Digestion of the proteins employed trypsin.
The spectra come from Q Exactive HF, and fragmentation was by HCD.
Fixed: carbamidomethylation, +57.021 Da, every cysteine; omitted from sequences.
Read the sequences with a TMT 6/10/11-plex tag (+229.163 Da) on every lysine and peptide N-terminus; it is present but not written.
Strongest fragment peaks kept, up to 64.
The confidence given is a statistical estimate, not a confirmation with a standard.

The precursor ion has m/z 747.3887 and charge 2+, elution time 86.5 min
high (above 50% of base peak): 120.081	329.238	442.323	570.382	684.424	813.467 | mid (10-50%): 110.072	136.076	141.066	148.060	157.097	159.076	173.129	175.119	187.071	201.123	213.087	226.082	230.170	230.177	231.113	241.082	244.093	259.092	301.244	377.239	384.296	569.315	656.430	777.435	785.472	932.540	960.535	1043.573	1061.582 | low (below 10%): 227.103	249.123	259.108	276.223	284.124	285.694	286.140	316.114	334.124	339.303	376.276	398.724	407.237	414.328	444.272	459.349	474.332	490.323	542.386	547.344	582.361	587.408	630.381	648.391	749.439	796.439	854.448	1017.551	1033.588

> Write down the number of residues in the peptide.
Its length is 11 residues.

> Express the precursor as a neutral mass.
Result 1492.763 Da; calc: (m/z − 1.00728) × 2.

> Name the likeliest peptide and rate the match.
VIQNEFTVGEE, probability 99%

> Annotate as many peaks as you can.
y1 +E 148.060
y3 +GE 334.124
b1 +V 329.238
b2 +I 442.323
b3 +Q 570.382
b4 +N 684.424
b5 +E 813.467
b6 +F 960.535
b7 +T 1061.582
y2-H2O 259.092
y3-H2O 316.114
b5-NH3 796.439
b7-H2O 1043.573
a1 301.244
a2 414.328
a3 542.386
a4 656.430
a5 785.472
a6 932.540
a7 1033.588
internal VG 157.097
internal GE-CO 159.076
internal TV-CO 173.129
internal GE 187.071
internal TV 201.123
internal NE-H2O 226.082
internal FT-H2O 231.113
internal NE 244.093
internal FT 249.123
internal VGE 286.140
immonium F 120.081
tag ion 230.170